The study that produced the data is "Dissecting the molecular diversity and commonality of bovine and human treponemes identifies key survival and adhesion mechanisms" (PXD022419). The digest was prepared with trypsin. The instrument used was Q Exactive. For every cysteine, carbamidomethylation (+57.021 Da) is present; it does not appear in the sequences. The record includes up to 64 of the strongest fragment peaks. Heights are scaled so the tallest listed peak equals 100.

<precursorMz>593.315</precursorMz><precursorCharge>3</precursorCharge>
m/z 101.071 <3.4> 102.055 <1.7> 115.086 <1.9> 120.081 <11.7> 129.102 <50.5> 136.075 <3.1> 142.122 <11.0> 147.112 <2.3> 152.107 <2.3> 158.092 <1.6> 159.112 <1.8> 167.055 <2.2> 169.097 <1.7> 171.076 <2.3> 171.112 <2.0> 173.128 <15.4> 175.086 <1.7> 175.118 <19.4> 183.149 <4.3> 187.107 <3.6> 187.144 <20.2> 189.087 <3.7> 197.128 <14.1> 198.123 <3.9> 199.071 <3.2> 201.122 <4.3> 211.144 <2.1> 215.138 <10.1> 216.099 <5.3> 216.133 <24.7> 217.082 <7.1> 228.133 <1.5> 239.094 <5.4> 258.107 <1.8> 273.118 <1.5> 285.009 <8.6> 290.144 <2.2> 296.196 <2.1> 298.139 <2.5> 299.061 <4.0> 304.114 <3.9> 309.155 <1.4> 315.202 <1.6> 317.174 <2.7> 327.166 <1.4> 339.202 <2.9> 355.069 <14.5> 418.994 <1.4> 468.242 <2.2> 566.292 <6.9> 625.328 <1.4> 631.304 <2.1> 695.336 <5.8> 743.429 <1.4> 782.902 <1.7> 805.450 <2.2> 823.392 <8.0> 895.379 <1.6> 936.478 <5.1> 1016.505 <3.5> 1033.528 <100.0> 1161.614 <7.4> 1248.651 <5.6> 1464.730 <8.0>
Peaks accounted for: 1033.528: y8, 216.133: int. SK, 187.144: a2, 175.118: y1, 173.128: int. TV-CO, 197.128: b2-H2O, 215.138: b2, 823.392: y6, 1464.730: y12, 1161.614: y9, 217.082: int. SE, 566.292: y4, 695.336: y5, 1248.651: y10, 936.478: y7, 201.122: int. TV, 183.149: int. PL-CO, 304.114: int. SES, 198.123: int. SK-H2O, 189.087: int. SE-CO, 187.107: int. VS, 1016.505: y8-NH3, 101.071: Imm-Q, 199.071: int. SE-H2O, 136.075: Imm-Y, 339.202: int. PLQ, 468.242: int. PLQE, 290.144: y2, 211.144: int. PL, 296.196: b3-H2O, 631.304: int. PLQEY, 258.107: int. QE, 159.112: int. VS-CO, 102.055: Imm-E, 169.097: int. VS-H2O, 158.092: y1-NH3, 273.118: y2-NH3
Candidate sequences:
#1 ITVSESKPLQEYIDR (confidence 99%)
Modifications: none | Theoretical neutral mass: 1776.9258 Da | Bonds covered: 11 of 14 | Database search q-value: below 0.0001 | Precursor neutral mass: 1776.923 Da